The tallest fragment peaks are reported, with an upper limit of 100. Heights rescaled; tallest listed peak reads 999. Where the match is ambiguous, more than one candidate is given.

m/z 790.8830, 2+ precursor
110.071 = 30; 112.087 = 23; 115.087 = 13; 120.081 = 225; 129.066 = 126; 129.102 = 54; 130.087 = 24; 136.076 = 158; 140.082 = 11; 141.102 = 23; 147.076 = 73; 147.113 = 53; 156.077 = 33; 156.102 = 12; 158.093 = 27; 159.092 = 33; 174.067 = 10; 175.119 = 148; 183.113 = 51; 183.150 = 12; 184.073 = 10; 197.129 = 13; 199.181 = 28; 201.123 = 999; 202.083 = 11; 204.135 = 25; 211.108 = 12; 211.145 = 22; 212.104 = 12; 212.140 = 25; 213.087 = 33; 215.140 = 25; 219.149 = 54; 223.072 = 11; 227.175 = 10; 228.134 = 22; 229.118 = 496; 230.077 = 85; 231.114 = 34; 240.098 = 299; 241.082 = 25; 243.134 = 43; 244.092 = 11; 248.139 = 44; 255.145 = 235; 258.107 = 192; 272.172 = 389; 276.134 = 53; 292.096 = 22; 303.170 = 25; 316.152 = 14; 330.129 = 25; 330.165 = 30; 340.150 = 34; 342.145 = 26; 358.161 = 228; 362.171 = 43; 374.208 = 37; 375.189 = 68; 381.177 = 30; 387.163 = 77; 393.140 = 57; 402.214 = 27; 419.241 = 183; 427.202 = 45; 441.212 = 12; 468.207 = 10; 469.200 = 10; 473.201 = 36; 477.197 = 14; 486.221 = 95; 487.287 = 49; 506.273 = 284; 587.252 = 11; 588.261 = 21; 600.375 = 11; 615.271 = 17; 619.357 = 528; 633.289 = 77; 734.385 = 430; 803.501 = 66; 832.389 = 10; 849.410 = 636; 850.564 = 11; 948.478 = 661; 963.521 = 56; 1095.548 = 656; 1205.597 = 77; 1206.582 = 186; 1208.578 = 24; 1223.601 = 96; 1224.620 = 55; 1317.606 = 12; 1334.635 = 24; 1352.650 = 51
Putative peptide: DLEQFVDDISFPR [secure]
PTMs: none
Elemental formula: C71H105N17O24
Calculated mass: 1579.7518 Da
Precursor error: -0.2 ppm
Bond coverage: 11 of 12
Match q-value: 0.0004
Precursor neutral mass: 1579.751 Da
Residues the ladder does not order: D1-L2
Fragment annotation: Imm-R-17 = 112.087, Imm-F = 120.081, y1-17 = 158.093, y1 = 175.119, a2 = 201.123, b2-18 = 211.108, int(LE-28) = 215.140, b2 = 229.118, int(EQ-18) = 240.098, int(LE) = 243.134, int(QF-28) = 248.139, y2-17 = 255.145, int(EQ) = 258.107, y2 = 272.172, int(QF) = 276.134, int(DIS) = 316.152, int(VDD) = 330.129, a3 = 330.165, b3-18 = 340.150, b3 = 358.161, int(FVD) = 362.171, y3-17 = 402.214, y3 = 419.241, b4-18 = 468.207, int(FVDD) = 477.197, b4 = 486.221, y4 = 506.273, y5 = 619.357, b5 = 633.289, y6 = 734.385, y7-17 = 832.389, y7 = 849.410, y8 = 948.478, y9 = 1095.548, y10-18 = 1205.597, y10-17 = 1206.582, y10 = 1223.601, y11-18 = 1334.635, y11 = 1352.650

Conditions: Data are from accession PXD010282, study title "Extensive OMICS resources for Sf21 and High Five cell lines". Organisms in this study: Spodoptera frugiperda and Trichoplusia ni. Sample conditions: strain: Sf21; material: cells; extract: tryptic peptides, high pH reversed-phase prefractionated; method: MaxQuant Andromeda peak list, HCD FTMS. Protein digestion was performed with trypsin. Charge deconvolution was applied to those fragments whose charge was readable.